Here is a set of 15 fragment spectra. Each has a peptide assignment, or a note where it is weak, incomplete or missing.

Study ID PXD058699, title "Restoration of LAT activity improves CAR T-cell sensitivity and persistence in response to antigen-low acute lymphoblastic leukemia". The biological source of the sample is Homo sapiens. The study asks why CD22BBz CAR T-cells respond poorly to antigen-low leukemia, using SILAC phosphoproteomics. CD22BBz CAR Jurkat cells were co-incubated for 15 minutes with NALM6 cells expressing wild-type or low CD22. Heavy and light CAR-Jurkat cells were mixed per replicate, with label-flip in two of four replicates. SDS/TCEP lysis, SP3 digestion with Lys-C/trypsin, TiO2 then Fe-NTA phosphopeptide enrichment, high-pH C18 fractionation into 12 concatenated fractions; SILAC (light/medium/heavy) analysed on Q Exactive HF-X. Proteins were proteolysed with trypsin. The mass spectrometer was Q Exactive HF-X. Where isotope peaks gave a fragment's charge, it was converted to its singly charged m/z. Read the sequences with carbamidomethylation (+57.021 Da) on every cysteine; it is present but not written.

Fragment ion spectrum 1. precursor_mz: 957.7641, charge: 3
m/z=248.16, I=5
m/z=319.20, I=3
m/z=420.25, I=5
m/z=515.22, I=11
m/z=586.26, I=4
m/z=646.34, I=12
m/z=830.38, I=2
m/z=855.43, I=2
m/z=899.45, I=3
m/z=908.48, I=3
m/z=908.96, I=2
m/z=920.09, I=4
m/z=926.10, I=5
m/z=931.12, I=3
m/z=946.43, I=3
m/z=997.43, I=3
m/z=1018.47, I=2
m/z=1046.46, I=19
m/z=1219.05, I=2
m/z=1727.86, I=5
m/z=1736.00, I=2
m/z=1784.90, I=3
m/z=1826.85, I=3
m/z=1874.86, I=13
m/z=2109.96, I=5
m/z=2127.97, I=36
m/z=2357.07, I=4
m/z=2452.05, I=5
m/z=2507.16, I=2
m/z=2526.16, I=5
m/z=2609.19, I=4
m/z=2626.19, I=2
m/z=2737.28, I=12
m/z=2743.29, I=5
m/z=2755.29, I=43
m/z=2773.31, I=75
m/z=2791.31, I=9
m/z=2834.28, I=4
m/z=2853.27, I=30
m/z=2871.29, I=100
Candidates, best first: {"RGEGDAPFSEPGTTSTQRPSS(+79.97)PETATK": 0.70, "RGEGDAPFSEPGTTSTQRPS(+79.97)SPETATK": 0.15}
The fragments leave the site open.
Source protein: Serine/arginine repetitive matrix protein 2 (SRRM2, Q9UQ35)
Residues: 303-329
What each peak is (best match): 248.16 (y(2)), 319.20 (y(3)), 420.25 (y(4)), 515.22 (b(5)), 586.26 (b(6)), 646.34 (y(6)), 830.38 (b(8)), 899.45 (y(9)-98), 997.43 (y(9)), 1046.46 (b(10)), 1727.86 (y(17)-98), 1874.86 (b(18)), 2127.97 (b(21)-98), 2357.07 (y(22)), 2452.05 (b(23)), 2526.16 (b(25)-98), 2871.29 (precursor)

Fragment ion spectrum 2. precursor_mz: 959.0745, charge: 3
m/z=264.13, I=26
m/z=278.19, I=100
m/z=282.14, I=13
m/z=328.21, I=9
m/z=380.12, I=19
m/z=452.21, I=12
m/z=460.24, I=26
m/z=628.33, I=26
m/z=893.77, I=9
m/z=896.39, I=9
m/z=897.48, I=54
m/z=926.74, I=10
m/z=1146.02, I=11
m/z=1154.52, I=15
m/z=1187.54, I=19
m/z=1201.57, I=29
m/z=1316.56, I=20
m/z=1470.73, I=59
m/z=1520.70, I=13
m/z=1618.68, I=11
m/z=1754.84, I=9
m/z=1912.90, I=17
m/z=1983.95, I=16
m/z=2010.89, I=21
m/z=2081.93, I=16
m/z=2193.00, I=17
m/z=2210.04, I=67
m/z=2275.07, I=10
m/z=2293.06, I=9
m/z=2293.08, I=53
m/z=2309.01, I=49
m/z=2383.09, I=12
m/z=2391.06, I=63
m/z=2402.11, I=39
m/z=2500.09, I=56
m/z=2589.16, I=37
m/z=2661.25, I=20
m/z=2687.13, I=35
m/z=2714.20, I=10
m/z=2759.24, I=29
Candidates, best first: {"TS(+79.97)PTTPEASATNS(+79.97)PCTSKPATPAPSEK": 0.40, "TSPTT(+79.97)PEASATNS(+79.97)PCTSKPATPAPSEK": 0.30}
The fragments leave the site open.
What each peak is (best match): 460.24 (y(4)), 628.33 (y(6)), 897.48 (y(9)), 1154.52 (y(22)(2+)), 1470.73 (y(14)), 1754.84 (y(17)-98), 1912.90 (y(19)-98), 1983.95 (y(20)-98), 2010.89 (y(19)), 2081.93 (y(20)), 2210.04 (y(22)-98), 2391.06 (y(23)-18), 2589.16 (y(25)-18)

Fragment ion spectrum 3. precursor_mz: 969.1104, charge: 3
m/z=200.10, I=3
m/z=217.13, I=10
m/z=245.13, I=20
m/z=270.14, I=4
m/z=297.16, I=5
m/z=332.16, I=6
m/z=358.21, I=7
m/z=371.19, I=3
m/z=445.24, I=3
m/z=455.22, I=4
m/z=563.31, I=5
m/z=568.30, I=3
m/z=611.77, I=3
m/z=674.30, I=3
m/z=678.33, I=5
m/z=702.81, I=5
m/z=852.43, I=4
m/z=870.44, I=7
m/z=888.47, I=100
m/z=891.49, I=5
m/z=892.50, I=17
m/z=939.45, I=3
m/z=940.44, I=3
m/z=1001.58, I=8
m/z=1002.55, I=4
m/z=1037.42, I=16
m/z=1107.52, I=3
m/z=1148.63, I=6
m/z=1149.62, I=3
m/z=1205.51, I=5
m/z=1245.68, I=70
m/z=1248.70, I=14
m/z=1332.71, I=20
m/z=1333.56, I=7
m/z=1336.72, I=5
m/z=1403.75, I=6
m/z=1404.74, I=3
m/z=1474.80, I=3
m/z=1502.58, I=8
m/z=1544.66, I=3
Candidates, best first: {"VSTTTDS(+79.97)PVS(+79.97)PAQAASPFIPLDELSSK": 0.60, "VS(+79.97)TTTDSPVS(+79.97)PAQAASPFIPLDELSSK": 0.10, "VSTTT(+79.97)DSPVS(+79.97)PAQAASPFIPLDELSSK": 0.05, "VST(+79.97)TTDSPVS(+79.97)PAQAASPFIPLDELSSK": 0.05}
The fragments leave the site open.
What each peak is (best match): 200.10 (AQ internal), 217.13 (PF-28 internal), 245.13 (PF internal), 270.14 (b(3)-18), 297.16 (PAQ internal), 358.21 (PFI internal), 371.19 (b(4)-18), 445.24 (SPFI internal), 455.22 (PLDE internal), 563.31 (y(5)), 568.30 (PLDEL internal), 674.30 (b(7)-98), 678.33 (y(6)), 870.44 (b(9)-98), 888.47 (y(8)), 1001.58 (y(9)), 1037.42 (b(10)-98), 1148.63 (y(10)), 1205.51 (b(12)-98), 1245.68 (y(11)), 1332.71 (y(12)), 1333.56 (b(13)-98), 1403.75 (y(13)), 1474.80 (y(14)), 1502.58 (b(14))

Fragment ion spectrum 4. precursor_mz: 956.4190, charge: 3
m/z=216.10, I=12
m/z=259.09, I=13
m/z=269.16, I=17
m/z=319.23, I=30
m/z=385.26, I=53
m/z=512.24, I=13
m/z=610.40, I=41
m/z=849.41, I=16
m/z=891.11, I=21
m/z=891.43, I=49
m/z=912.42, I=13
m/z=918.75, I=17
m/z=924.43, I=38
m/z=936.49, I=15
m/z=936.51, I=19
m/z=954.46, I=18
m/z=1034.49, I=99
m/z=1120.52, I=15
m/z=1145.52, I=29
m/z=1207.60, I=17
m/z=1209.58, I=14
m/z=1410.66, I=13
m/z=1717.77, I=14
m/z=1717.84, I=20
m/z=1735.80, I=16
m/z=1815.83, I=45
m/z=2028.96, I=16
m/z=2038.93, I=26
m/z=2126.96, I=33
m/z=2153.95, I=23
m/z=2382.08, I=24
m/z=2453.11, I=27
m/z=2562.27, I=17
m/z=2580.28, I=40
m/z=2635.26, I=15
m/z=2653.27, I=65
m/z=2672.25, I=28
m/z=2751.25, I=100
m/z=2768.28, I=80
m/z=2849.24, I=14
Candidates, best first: {"EEASLLSHSPGTSNQS(+79.97)QPCS(+79.97)PKPIR": 0.70, "EEASLLSHSPGTS(+79.97)NQSQPCS(+79.97)PKPIR": 0.20}
The fragments leave the site open.
Source protein: mRNA (2'-O-methyladenosine-N(6)-)-methyltransferase (PCIF1, Q9H4Z3)
Residues: 11-35
What each peak is (best match): 259.09 (b(2)), 385.26 (y(3)), 512.24 (b(5)-18), 610.40 (y(5)), 849.41 (b(8)-18), 936.51 (y(8)-98), 954.46 (b(9)), 1034.49 (y(8)), 1120.52 (y(20)-98(2+)), 1145.52 (y(9)-17), 1209.58 (b(12)), 1410.66 (b(14)), 1735.80 (b(17)-98), 1815.83 (y(16)-98), 2126.96 (y(19)-98)

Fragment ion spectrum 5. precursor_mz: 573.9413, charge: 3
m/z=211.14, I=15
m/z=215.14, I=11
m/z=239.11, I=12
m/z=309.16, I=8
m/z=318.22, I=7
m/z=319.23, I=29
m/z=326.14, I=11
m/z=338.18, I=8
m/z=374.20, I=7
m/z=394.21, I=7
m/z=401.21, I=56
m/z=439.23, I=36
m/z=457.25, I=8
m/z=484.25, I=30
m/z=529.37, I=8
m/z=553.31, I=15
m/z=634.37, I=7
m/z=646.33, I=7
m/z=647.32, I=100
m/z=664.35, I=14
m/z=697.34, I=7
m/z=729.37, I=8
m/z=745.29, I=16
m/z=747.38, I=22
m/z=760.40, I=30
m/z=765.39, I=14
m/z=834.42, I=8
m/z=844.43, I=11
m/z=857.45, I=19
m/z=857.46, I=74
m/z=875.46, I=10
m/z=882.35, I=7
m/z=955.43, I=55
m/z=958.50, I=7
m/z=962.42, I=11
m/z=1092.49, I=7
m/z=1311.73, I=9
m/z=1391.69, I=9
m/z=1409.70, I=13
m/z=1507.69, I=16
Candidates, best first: {"ISHTPQTPLYT(+79.97)PER": 0.99}
Formula: C73H115N20O26P
Error: -0.5 ppm
Source protein: Treslin (TICRR, Q7Z2Z1)
Residues: 1124-1137
Order taken from the database: I1-H3, P5-Q6, P8-L9, Y10-T11, P12-R14
What each peak is: 211.14 (PL internal), 239.11 (HT internal), 326.14 (SHT internal), 338.18 (b(3)), 374.20 (b(7)-18(2+)), 401.21 (y(3)), 439.23 (b(4)), 484.25 (y(4)-98), 646.33 (b(6)-18), 647.32 (b(6)-17), 664.35 (b(6)), 745.29 (y(5)), 747.38 (b(7)-18), 760.40 (y(6)-98), 765.39 (b(7)), 844.43 (b(8)-18), 857.45 (y(7)-98), 955.43 (y(7)), 958.50 (b(9)-17)

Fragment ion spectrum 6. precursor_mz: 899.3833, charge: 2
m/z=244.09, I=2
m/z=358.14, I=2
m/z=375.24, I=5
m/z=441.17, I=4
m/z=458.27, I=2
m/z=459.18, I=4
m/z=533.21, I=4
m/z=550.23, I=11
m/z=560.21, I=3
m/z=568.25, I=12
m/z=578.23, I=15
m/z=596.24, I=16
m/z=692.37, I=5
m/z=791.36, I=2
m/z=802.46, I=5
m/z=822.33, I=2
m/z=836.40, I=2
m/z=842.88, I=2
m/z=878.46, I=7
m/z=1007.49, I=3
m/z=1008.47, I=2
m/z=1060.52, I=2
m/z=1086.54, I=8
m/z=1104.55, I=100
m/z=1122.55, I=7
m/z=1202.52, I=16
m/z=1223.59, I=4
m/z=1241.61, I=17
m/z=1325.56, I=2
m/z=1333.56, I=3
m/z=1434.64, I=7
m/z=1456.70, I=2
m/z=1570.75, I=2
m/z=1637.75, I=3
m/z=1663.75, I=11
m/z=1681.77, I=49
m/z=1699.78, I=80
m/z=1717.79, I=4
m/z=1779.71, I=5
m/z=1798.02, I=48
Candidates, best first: {"ENNTHPEWSFT(+79.97)TVR": 0.60, "ENNTHPEWS(+79.97)FTTVR": 0.35}
The fragments leave the site open.
Source protein: Serine/threonine-protein kinase 26 (STK26, Q9P289)
Residues: 317-330
What each peak is (best match): 244.09 (b(2)), 358.14 (b(3)), 375.24 (y(3)), 441.17 (b(4)-18), 458.27 (y(4)-98), 459.18 (b(4)), 568.25 (a(5)), 578.23 (b(5)-18), 596.24 (b(5)), 692.37 (y(6)-98), 822.33 (b(7)), 878.46 (y(7)-98), 1007.49 (y(8)-98), 1104.55 (y(9)-98), 1202.52 (y(9)), 1241.61 (y(10)-98), 1325.56 (b(11)-98), 1456.70 (y(12)-98), 1570.75 (y(13)-98)

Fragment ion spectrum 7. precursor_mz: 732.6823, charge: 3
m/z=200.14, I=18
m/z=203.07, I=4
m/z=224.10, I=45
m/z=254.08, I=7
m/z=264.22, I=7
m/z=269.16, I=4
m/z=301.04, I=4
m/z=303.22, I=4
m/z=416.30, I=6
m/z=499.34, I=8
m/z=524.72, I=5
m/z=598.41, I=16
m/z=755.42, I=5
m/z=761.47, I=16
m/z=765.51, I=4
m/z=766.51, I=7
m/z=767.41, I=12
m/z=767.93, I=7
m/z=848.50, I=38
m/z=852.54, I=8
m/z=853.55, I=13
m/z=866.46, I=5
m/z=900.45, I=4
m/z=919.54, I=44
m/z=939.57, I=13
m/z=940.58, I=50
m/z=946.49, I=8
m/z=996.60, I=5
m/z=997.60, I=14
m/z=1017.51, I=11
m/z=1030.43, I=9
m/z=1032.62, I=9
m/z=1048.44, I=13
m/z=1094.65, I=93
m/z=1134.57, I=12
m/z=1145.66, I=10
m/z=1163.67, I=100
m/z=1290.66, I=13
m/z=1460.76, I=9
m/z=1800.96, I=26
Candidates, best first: {"AKS(+79.97)PTPESSTIASYVT(+79.97)LRK": 0.90, "AKSPT(+79.97)PESSTIASYVT(+79.97)LRK": 0.05}
The fragments leave the site open.
Formula: C89H152N24O36P2
Error: -1.2 ppm
Source protein: Pleckstrin homology domain-containing family A member 5 (PLEKHA5, Q9HAU0)
Residues: 853-871
Order taken from the database: A1-K2, S3-I11, S13-T16, R18-K19
What each peak is (best match): 200.14 (b(2)), 269.16 (b(3)-98), 303.22 (y(2)), 416.30 (y(3)), 499.34 (y(4)-98), 524.72 (b(10)-18(2+)), 598.41 (y(5)-98), 761.47 (y(6)-98), 767.41 (y(14)-98(2+)), 848.50 (y(7)-98), 866.46 (y(16)-98(2+)), 919.54 (y(8)-98), 946.49 (y(7)), 1017.51 (y(8)), 1032.62 (y(9)-98), 1048.44 (b(10)-18)

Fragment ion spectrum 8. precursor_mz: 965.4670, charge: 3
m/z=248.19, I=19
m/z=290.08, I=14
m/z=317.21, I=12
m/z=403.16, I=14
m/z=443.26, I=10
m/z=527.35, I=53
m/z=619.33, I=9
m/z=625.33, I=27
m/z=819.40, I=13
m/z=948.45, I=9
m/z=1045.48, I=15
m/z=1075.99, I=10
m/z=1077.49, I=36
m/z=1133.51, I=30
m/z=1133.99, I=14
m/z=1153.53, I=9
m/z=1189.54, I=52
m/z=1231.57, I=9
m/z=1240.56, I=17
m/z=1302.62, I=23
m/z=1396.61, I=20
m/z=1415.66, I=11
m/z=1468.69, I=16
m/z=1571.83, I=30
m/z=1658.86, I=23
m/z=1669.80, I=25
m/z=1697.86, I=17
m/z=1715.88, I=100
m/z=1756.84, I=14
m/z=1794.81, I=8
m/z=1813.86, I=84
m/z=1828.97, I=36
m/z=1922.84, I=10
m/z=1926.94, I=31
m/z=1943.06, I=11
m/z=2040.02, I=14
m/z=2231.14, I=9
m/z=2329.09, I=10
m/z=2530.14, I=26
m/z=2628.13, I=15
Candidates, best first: {"LSAQGQAISVVGSLSSMS(+79.97)PLEEEAPQAK": 0.40, "LSAQGQAISVVGSLSS(+79.97)MSPLEEEAPQAK": 0.05}
The fragments leave the site open.
What each peak is (best match): 443.26 (y(4)), 625.33 (y(6)-18), 1922.84 (y(18)-17)

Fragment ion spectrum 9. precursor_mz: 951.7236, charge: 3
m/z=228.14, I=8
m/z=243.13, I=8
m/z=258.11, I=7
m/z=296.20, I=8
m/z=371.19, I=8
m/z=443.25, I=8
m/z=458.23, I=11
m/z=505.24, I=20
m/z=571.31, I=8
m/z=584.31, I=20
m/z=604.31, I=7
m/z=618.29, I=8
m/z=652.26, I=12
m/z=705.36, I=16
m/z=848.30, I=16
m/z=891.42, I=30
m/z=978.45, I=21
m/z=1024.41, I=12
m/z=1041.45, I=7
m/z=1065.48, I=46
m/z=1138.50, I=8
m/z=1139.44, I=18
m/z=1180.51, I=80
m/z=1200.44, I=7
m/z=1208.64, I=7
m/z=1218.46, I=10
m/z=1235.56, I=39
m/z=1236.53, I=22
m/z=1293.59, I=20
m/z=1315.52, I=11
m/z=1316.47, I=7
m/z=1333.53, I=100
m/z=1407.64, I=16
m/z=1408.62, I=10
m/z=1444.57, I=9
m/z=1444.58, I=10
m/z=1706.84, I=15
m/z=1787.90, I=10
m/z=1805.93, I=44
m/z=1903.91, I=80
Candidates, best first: {"QTS(+79.97)NRS(+79.97)EPSGEINIDSSGETVGSGER": 0.20, "QTSNRS(+79.97)EPS(+79.97)GEINIDSSGETVGSGER": 0.15, "QT(+79.97)SNRS(+79.97)EPSGEINIDSSGETVGSGER": 0.15, "QTS(+79.97)NRSEPS(+79.97)GEINIDSSGETVGSGER": 0.15}
The fragments leave the site open.
What each peak is (best match): 505.24 (y(5)), 604.31 (y(6)), 705.36 (y(7)), 891.42 (y(9)), 978.45 (y(10)), 1065.48 (y(11)), 1180.51 (y(12)), 1293.59 (y(13)), 1407.64 (y(14))

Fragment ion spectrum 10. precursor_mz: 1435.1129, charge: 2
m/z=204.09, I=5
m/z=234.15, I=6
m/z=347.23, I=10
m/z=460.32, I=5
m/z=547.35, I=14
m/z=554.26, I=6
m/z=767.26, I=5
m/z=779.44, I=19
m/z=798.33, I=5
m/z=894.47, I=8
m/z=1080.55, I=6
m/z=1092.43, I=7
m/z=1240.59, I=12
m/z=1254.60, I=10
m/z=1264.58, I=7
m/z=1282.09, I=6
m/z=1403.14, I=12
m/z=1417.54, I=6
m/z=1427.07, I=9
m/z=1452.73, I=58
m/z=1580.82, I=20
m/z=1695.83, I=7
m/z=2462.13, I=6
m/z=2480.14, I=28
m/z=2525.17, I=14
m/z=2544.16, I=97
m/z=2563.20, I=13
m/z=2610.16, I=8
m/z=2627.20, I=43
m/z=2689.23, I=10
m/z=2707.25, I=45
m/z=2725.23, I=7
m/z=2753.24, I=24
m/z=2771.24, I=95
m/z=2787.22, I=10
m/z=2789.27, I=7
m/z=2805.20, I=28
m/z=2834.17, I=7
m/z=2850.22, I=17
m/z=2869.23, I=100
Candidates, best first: {"S(+79.97)GTPTQDEMM(+15.99)DKPTSSSVDTMSLLSK": 0.45, "S(+79.97)GTPTQDEM(+15.99)MDKPTSSSVDTMSLLSK": 0.35, "SGT(+79.97)PTQDEMM(+15.99)DKPTSSSVDTMSLLSK": 0.15}
The fragments leave the site open.
Source protein: Regulation of nuclear pre-mRNA domain-containing protein 2 (RPRD2, Q5VT52)
Residues: 730-755
What each peak is (best match): 234.15 (y(2)), 347.23 (y(3)), 460.32 (y(4)), 547.35 (y(5)), 554.26 (b(6)-98), 767.26 (b(7)), 779.44 (y(7)), 798.33 (b(8)-98), 894.47 (y(8)), 1080.55 (y(10)), 1452.73 (y(14)), 1580.82 (y(15)), 1695.83 (y(16)), 2544.16 (y(23)), 2627.20 (y(24)-18), 2869.23 (precursor)

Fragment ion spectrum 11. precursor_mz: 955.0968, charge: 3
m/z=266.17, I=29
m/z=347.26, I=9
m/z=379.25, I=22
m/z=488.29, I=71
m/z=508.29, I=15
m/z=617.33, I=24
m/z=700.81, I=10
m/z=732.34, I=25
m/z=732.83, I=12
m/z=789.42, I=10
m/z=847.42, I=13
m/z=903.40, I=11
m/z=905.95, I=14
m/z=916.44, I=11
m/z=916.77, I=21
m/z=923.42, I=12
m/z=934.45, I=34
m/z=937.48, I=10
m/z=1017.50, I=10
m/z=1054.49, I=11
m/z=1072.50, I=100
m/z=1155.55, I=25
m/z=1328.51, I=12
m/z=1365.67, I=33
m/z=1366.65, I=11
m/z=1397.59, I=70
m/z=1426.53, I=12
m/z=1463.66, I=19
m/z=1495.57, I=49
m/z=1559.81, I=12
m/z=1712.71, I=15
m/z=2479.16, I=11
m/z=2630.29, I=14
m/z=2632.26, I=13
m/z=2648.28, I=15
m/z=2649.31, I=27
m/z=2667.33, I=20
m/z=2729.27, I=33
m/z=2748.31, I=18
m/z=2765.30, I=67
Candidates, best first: {"S(+79.97)PTSPSHLTHFKPLT(+79.97)PDQDEPPFK": 0.30, "SPTS(+79.97)PSHLTHFKPLT(+79.97)PDQDEPPFK": 0.20}
The fragments leave the site open.
What each peak is (best match): 488.29 (y(4)), 617.33 (y(5)), 732.34 (y(12)(2+)), 847.42 (b(15)-98(2+)), 1054.49 (y(9)-18), 1072.50 (y(9)), 1155.55 (y(10)-98), 1365.67 (y(12)-98), 1463.66 (y(12))

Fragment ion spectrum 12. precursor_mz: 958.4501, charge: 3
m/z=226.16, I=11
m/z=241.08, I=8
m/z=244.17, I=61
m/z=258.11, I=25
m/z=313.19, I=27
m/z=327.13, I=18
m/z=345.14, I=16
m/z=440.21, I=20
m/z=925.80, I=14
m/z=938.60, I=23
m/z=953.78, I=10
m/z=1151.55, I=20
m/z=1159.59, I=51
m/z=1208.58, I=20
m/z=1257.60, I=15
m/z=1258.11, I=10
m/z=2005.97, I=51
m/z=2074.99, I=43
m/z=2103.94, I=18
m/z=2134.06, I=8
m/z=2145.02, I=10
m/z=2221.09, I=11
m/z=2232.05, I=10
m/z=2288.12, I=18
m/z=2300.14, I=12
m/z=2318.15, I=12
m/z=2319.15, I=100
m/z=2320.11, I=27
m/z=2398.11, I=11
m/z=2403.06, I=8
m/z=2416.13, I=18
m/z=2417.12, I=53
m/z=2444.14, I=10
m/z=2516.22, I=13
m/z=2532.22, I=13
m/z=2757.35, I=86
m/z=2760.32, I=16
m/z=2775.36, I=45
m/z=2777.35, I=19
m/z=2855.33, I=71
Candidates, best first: {"QESIPSKPSQDRPPSSS(+79.97)LEECPIPK": 0.45, "QESIPSKPSQDRPPSS(+79.97)SLEECPIPK": 0.40}
The fragments leave the site open.
Source protein: Guanine nucleotide exchange protein SMCR8 (SMCR8, Q8TEV9)
Residues: 386-410
What each peak is (best match): 226.16 (y(2)-18), 241.08 (b(2)-17), 244.17 (y(2)), 258.11 (b(2)), 313.19 (PSK internal), 327.13 (b(3)-18), 345.14 (b(3)), 440.21 (b(4)-18), 925.80 (precursor-98(3+)), 1159.59 (y(21)-98(2+)), 1208.58 (y(21)(2+)), 2005.97 (y(18)-98), 2103.94 (y(18)), 2134.06 (y(19)-98), 2221.09 (y(20)-98), 2232.05 (y(19)), 2318.15 (y(21)-98), 2398.11 (y(21)-18), 2416.13 (y(21)), 2532.22 (b(23)-98)

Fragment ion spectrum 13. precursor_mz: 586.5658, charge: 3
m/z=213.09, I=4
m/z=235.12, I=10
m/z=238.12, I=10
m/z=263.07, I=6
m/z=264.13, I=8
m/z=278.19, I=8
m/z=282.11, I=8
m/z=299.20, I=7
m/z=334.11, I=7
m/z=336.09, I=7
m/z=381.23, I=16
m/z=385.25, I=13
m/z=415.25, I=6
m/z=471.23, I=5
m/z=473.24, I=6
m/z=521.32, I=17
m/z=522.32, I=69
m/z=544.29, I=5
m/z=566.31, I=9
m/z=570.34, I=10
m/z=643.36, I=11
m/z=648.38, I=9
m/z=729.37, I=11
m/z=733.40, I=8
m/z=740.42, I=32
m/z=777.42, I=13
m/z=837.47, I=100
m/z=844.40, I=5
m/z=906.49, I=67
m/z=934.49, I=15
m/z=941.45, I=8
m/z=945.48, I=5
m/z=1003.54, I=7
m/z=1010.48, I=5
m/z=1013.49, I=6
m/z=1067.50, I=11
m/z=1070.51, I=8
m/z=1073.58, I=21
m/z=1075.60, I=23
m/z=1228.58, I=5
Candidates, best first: {"ADM(+15.99)TASGS(+79.97)PDYGQPHK": 0.80, "ADM(+15.99)TAS(+79.97)GSPDYGQPHK": 0.05, "ADM(+15.99)T(+79.97)ASGSPDYGQPHK": 0.05}
The fragments leave the site open.
Source protein: Friend leukemia integration 1 transcription factor (FLI1, Q01543)
Residues: 32-47
What each peak is (best match): 334.11 (b(3)), 381.23 (y(3)), 471.23 (y(8)(2+)), 566.31 (y(5)), 729.37 (y(6)), 844.40 (y(7)), 941.45 (y(8)), 1010.48 (y(9)-98), 1067.50 (y(10)-98)

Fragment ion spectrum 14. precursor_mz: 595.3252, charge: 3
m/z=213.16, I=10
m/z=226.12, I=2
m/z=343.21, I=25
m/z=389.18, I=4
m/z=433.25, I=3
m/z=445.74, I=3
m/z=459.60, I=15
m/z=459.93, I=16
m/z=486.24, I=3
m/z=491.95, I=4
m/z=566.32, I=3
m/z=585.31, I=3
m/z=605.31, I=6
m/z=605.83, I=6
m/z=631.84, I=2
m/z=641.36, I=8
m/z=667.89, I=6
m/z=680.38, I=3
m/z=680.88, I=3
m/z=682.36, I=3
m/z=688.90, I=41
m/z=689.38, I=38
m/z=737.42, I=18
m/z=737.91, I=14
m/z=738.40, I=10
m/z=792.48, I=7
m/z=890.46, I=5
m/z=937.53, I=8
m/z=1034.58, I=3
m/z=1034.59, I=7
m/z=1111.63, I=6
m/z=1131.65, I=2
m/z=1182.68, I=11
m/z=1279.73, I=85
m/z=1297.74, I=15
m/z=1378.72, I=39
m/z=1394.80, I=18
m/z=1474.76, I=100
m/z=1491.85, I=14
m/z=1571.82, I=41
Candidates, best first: {"VLPPPAGYVPIRT(+79.97)PAR": 0.90}
Formula: C80H131N22O22P
Error: -0.5 ppm
Source protein: Splicing factor 3B subunit 1 (SF3B1, O75533)
Residues: 414-429
Order taken from the database: V1-L2, P4-A6, G7-V9, P10-T13, P14-R16
What each peak is: 213.16 (b(2)), 226.12 (PAG internal), 343.21 (y(3)), 389.18 (PAGY internal), 445.74 (y(7)(2+)), 486.24 (PPAGY internal), 585.31 (PPAGYV internal), 605.31 (y(10)(2+)), 688.90 (y(13)-98(2+)), 737.42 (y(14)-98(2+)), 792.48 (y(7)-98), 890.46 (y(7)), 1111.63 (y(10)-98), 1182.68 (y(11)-98), 1279.73 (y(12)-98), 1474.76 (y(13)), 1571.82 (y(14))

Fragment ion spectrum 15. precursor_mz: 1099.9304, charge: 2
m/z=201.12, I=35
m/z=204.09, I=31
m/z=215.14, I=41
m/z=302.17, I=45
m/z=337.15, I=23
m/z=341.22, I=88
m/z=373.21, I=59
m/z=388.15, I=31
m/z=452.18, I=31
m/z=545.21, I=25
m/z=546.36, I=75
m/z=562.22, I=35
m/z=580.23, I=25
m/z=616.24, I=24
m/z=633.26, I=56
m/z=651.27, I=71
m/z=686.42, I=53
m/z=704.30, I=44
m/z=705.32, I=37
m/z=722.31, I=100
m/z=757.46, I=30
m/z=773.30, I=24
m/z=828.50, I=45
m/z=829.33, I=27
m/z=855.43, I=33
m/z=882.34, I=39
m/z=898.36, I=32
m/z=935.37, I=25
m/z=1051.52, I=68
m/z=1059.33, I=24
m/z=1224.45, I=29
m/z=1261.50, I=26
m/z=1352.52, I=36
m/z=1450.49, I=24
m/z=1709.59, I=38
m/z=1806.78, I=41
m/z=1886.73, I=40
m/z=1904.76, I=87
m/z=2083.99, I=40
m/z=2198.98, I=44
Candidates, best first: {"GGSYSQAACSDSAQGSDVS(+79.97)LTA": 0.85}
Formula: C83H132N25O41PS
Error: -0.4 ppm
Source protein: HLA class I histocompatibility antigen, B alpha chain (HLA-B, P01889)
Residues: 341-362
Order taken from the database: G1-S5, S10-Q14, G15-A22
What each peak is: 373.21 (y(4)-98), 388.15 (QGSD internal), 452.18 (b(5)), 562.22 (b(6)-18), 580.23 (b(6)), 633.26 (b(7)-18), 651.27 (b(7)), 704.30 (b(8)-18), 722.31 (b(8)), 829.33 (y(8)), 882.34 (b(9)), 1224.45 (b(13)-18), 1352.52 (b(14)-18)